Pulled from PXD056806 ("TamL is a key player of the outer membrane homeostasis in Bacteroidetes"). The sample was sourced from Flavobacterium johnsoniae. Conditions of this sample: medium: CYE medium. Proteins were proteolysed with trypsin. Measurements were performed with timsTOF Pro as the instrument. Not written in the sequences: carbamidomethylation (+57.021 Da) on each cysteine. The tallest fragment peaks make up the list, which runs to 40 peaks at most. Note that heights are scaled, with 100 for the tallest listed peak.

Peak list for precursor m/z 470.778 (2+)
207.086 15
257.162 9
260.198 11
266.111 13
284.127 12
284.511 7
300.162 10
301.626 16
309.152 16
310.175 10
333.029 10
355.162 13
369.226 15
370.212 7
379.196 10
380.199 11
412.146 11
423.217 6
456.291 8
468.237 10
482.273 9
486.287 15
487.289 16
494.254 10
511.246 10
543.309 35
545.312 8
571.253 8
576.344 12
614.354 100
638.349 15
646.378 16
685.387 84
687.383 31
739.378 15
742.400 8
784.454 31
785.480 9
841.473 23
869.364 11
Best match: VGVAAGPELK (0.99)
Mods: none; Chemical formula: C42H73N11O13; Explained intensity: 45%; Bond coverage: 7 of 9; Observed mass: 939.541 Da; Residues whose order the peaks leave open: P7-E8, L9-K10
Peak identities:
| m/z | ion |
|---|---|
| 260.20 | y2 |
| 355.16 | int. AGPE |
| 486.29 | y4 |
| 543.31 | y5 |
| 614.35 | y6 |
| 685.39 | y7 |
| 784.45 | y8 |
| 841.47 | y9 |